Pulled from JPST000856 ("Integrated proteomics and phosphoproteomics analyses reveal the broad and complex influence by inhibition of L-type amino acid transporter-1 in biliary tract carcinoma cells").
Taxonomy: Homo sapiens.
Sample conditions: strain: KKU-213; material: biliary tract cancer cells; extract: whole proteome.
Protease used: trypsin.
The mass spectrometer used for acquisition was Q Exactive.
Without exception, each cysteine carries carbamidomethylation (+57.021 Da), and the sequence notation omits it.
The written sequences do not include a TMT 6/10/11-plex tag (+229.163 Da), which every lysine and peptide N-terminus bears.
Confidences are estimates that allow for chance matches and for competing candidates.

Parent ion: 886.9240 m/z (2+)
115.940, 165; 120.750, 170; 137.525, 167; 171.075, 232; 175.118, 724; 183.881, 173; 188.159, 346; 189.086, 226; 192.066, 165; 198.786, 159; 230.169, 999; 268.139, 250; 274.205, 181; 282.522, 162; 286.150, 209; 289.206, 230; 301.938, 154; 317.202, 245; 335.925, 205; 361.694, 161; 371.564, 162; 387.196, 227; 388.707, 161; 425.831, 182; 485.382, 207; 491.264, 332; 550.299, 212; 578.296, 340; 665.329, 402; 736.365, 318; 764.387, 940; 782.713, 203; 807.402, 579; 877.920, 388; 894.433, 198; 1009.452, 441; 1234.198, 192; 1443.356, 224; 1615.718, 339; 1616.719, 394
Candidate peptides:
1) SSSSSAASDTATSTQR, probability 99%
Modified residues: only the fixed ones | Monoisotopic mass: 1771.8387 Da | Precursor mass error: -3.0 ppm | Share of listed intensity explained: 62% | Order not shown by the fragments: T10-Q15
What each peak is: {"internal TS-H2O": 171.075, "y(1)": 175.118, "internal TS": 189.086, "cleaved tag": 230.169, "y(2)-NH3": 286.150, "a(1)": 289.206, "b(1)": 317.202, "y(3)-NH3": 387.196, "b(3)": 491.264, "a(4)": 550.299, "b(4)": 578.296, "b(5)": 665.329, "b(6)": 736.365, "y(7)": 764.387, "b(7)": 807.402, "parent-H2O++": 877.920, "b(8)": 894.433, "b(9)": 1009.452}